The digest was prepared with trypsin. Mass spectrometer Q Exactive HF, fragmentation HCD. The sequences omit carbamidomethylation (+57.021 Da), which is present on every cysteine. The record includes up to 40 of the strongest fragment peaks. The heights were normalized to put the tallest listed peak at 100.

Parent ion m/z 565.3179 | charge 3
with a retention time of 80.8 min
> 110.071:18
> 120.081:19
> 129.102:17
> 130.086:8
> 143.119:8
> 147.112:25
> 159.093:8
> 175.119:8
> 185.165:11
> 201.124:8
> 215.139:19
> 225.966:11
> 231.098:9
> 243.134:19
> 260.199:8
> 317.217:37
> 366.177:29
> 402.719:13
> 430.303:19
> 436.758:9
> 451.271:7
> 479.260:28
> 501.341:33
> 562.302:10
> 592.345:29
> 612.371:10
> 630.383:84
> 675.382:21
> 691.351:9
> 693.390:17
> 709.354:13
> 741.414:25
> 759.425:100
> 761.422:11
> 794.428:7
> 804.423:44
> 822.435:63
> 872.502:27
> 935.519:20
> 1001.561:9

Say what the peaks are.
y1+	147.112
y2+	260.199
y3+	317.217
y4+	430.303
y5+	501.341
y6+	630.383
y7+	759.425
y8+	872.502
y8++	436.758
y9+	1001.561
b3+	366.177
b4+	479.260
b5+	592.345
b6+	693.390
b7+	822.435
b8+	935.519
y1-H2O+	129.102
y1-NH3+	130.086
y6-H2O+	612.371
y7-H2O+	741.414
b6-H2O+	675.382
b7-H2O+	804.423
b7-H2O++	402.719
a2+	201.124
LT internal	215.139
TE internal	231.098
EL internal	243.134
Imm-H	110.071

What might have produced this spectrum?
IDHILTELEEALGLK, high

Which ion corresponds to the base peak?
The signal at m/z 759.425 is annotated y7+: the last 7 residues (EEALGLK), charge 1+.